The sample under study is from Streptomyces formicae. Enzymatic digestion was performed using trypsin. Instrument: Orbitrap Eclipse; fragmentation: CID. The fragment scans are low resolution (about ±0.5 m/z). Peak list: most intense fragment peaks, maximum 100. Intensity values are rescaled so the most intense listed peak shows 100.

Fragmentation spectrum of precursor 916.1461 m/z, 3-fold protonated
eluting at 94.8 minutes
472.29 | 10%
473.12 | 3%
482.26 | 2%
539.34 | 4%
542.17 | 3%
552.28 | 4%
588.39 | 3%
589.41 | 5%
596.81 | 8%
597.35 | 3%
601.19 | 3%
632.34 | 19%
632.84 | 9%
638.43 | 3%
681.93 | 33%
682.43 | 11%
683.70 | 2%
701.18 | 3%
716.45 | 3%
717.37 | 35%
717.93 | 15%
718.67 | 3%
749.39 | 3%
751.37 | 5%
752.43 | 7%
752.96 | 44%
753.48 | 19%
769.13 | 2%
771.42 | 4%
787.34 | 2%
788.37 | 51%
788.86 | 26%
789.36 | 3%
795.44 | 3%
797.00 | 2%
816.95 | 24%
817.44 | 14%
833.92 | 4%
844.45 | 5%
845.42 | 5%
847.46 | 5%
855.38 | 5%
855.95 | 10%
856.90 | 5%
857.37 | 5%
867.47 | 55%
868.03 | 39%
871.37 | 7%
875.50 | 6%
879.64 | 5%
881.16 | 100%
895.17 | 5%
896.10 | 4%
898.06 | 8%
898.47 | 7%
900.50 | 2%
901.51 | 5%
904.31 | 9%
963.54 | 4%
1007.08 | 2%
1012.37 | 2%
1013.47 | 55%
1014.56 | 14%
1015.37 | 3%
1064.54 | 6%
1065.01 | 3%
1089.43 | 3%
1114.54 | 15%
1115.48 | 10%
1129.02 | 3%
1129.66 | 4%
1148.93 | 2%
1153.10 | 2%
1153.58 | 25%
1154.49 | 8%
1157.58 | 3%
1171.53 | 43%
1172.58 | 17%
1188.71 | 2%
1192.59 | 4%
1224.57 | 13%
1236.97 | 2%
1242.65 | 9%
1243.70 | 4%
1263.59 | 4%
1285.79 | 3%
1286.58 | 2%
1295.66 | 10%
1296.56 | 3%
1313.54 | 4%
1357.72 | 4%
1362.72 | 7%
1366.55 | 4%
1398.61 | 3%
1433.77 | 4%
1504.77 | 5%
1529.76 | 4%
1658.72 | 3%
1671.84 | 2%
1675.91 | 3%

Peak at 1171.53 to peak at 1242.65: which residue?
The match is alanine (A): gap 71.12, residue mass 71.04.

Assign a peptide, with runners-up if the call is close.
[TMTpro]-EMLATLTGAAVAAAGTPAEDEPISR
Confidence in the match: 0.99

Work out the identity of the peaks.
- 472.29: y4
- 473.12: y4 M+1
- 601.19: y5
- 632.34: b10++
- 681.93: b11++
- 716.45: y6
- 717.37: b12++
- 749.39: b4
- 752.96: b13++
- 788.37: b14++
- 816.95: b15++
- 867.47: b16++
- 898.47: y8-H2O
- 963.54: b6
- 1013.47: y9
- 1014.56: y9 M+1
- 1114.54: y10
- 1115.48: y10 M+1
- 1153.58: y11-H2O
- 1154.49: y11-H2O M+1
- 1171.53: y11
- 1172.58: y11 M+1
- 1192.59: b9
- 1224.57: y12-H2O
- 1242.65: y12
- 1243.70: y12 M+1
- 1263.59: b10
- 1295.66: y13-H2O
- 1296.56: y13-H2O M+1
- 1313.54: y13
- 1362.72: b11
- 1433.77: b12
- 1504.77: b13

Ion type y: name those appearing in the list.
y4, y5, y6, y9, y10, y11, y12 and y13.

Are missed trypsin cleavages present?
None.

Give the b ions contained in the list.
b4, b6, b9, b10, b11, b12, b13, b14, b15 and b16.